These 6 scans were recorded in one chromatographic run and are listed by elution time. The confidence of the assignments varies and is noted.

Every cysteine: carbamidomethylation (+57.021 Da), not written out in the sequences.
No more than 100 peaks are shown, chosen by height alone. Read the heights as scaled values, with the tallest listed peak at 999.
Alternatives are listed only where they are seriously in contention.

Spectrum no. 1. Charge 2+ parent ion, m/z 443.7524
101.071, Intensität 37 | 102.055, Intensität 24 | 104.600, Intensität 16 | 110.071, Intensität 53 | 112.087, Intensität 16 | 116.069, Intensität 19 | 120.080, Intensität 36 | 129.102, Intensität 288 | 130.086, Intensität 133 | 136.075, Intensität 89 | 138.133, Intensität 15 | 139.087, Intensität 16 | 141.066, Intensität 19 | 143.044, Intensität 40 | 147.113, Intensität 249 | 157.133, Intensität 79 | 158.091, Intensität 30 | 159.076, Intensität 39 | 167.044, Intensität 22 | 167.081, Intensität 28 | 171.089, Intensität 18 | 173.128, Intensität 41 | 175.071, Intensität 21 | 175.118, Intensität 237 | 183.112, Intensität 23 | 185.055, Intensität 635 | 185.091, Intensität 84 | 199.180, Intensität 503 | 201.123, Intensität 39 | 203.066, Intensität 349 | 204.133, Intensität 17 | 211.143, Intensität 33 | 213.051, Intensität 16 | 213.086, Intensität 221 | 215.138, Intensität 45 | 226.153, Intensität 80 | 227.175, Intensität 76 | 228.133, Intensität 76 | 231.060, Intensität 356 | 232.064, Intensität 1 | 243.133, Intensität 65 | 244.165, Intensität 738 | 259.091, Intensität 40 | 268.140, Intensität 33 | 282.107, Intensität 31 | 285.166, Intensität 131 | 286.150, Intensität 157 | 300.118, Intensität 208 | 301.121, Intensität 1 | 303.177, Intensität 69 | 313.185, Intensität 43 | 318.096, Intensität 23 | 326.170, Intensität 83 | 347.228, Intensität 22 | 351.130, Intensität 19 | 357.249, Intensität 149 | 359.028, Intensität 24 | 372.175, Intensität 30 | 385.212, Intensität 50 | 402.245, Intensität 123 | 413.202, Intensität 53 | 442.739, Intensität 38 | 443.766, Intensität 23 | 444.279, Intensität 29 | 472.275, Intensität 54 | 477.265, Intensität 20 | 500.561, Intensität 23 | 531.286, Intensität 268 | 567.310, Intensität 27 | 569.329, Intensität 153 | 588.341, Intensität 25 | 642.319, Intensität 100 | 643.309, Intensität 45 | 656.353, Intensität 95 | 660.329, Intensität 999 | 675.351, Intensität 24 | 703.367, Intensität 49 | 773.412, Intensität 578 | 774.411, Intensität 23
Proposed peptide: ILEEVQR
Probability: 99%
Identified fragments: 101.071 -> imm(Q) | 102.055 -> imm(E) | 112.087 -> imm(R-NH3) | 158.091 -> y1-NH3 | 175.118 -> y1 | 199.180 -> a2 | 227.175 -> b2 | 285.166 -> y2-H2O | 286.150 -> y2-NH3 | 303.177 -> y2 | 372.175 -> internal LEE | 402.245 -> y3 | 531.286 -> y4 | 642.319 -> y5-H2O | 660.329 -> y5 | 773.412 -> y6 | 774.411 -> y6+i

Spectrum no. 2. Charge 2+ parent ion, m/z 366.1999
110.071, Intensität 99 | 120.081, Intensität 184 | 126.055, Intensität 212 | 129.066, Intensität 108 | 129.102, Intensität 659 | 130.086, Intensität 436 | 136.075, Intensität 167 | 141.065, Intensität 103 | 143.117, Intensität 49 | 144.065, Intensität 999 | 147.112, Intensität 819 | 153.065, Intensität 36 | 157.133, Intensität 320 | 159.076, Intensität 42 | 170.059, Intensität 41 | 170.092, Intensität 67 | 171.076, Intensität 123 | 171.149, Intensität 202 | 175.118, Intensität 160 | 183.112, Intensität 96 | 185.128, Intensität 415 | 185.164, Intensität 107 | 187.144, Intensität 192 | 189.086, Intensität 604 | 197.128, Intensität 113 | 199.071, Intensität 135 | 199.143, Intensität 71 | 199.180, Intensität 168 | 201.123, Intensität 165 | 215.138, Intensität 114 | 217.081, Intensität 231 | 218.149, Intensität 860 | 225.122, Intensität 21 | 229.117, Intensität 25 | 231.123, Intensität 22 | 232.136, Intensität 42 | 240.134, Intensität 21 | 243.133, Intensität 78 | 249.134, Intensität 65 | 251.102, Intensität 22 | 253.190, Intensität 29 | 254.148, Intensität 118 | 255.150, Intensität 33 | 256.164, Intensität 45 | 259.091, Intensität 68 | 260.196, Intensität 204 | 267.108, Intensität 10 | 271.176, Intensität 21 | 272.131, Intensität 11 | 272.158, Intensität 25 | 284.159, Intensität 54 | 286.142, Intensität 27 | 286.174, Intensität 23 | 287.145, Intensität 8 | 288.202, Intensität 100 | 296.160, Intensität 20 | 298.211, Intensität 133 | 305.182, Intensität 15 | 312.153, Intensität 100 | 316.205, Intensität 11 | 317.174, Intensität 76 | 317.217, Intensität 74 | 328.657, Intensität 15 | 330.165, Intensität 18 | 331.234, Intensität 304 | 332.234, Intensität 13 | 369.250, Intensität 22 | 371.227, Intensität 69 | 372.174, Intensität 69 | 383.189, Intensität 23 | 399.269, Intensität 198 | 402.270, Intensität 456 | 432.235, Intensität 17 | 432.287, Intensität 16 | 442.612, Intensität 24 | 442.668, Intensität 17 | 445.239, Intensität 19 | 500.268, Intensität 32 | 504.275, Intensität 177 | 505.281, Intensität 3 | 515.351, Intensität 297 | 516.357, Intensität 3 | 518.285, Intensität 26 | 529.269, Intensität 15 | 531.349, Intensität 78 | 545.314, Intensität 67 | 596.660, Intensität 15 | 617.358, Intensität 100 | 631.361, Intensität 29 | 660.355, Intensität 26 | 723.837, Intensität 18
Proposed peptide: no confident match

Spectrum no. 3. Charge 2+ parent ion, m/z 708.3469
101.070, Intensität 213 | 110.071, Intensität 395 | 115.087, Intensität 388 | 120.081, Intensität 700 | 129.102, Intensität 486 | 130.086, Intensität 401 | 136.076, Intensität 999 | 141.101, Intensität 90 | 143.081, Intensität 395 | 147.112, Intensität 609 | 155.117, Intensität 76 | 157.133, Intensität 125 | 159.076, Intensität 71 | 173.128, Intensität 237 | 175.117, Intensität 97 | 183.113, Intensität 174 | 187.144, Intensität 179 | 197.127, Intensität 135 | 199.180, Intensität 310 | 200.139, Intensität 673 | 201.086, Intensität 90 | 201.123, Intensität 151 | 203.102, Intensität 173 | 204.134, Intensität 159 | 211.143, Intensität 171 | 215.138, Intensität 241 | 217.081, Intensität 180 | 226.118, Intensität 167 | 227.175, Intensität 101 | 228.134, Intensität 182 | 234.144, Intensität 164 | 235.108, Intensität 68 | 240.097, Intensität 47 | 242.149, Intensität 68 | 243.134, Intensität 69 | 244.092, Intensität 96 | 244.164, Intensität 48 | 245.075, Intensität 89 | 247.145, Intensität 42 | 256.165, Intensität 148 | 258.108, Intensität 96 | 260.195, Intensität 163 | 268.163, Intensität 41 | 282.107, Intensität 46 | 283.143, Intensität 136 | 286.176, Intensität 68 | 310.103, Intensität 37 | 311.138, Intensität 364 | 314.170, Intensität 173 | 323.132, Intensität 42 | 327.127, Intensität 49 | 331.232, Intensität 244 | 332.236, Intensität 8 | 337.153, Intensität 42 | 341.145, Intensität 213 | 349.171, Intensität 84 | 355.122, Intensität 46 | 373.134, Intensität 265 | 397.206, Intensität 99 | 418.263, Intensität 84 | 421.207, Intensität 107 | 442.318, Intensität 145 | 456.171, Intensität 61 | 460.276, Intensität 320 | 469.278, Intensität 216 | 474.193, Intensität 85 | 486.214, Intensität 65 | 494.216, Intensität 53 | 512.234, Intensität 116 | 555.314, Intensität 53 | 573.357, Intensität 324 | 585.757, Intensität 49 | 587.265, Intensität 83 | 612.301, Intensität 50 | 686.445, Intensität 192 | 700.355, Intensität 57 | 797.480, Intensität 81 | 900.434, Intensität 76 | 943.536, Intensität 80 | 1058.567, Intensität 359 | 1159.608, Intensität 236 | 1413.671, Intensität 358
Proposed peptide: no peptide assigned

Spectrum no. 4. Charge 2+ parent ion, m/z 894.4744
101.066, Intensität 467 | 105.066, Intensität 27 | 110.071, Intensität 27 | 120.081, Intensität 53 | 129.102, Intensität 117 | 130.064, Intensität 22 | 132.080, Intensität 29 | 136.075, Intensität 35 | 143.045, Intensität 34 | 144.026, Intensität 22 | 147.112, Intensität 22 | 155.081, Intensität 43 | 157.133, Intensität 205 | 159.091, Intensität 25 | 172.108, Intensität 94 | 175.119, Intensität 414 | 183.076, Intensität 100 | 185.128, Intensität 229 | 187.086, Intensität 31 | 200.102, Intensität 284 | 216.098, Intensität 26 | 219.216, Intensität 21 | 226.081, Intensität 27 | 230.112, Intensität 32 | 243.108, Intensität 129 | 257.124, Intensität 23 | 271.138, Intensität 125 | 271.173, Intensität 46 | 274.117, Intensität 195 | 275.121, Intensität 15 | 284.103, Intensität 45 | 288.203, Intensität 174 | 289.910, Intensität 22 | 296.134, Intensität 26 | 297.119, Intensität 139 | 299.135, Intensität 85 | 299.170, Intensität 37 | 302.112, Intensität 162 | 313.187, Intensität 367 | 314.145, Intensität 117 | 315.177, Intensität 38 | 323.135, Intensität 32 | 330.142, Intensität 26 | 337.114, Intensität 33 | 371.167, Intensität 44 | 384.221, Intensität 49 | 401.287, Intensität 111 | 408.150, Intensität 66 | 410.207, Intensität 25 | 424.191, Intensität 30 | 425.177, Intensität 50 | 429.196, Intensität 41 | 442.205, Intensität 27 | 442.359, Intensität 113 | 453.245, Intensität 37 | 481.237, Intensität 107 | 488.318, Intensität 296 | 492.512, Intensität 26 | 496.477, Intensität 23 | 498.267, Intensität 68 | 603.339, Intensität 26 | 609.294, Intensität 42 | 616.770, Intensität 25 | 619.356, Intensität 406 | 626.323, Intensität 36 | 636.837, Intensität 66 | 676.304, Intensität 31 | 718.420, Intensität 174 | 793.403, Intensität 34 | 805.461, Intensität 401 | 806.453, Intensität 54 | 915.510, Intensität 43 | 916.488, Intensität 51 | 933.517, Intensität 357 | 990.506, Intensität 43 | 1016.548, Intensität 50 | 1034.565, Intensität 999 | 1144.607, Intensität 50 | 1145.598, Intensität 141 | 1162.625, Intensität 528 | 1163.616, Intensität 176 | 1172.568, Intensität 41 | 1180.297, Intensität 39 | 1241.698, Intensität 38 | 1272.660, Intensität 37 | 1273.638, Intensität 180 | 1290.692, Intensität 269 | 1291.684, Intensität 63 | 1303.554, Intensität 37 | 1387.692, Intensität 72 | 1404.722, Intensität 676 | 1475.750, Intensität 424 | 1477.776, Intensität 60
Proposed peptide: unidentified

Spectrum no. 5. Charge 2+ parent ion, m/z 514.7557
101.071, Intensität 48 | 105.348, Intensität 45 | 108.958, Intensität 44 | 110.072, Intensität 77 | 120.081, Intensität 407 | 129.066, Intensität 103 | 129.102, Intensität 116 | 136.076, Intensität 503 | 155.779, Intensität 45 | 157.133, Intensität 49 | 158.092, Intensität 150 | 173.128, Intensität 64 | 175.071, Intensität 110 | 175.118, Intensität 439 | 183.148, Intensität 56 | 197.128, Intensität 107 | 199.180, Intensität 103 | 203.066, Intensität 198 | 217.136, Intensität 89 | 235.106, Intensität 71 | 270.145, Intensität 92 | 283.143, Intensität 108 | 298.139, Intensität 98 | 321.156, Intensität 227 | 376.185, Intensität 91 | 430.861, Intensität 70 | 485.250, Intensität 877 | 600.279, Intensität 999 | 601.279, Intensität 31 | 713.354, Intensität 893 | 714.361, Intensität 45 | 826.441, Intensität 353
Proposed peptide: unidentified

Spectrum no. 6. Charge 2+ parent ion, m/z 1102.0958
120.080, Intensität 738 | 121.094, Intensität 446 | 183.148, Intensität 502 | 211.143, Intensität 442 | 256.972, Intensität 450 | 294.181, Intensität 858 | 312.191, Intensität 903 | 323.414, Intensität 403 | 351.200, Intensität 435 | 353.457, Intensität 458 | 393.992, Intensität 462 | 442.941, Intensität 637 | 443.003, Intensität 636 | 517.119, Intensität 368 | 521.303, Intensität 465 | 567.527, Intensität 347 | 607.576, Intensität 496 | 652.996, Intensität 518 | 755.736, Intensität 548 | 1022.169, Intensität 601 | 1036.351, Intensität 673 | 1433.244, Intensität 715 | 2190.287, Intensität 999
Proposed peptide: LPLTLAGGDLPDAFLGMGIGFK
Probability: 60%
Identified fragments: 120.080 -> imm(F) | 183.148 -> a2 | 211.143 -> b2 | 294.181 -> y2 | 312.191 -> internal PLT | 351.200 -> y3 | 521.303 -> y5

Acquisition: Experimental condition: material: cell pellet. The digest was prepared with trypsin. The instrument in this experiment was Q Exactive.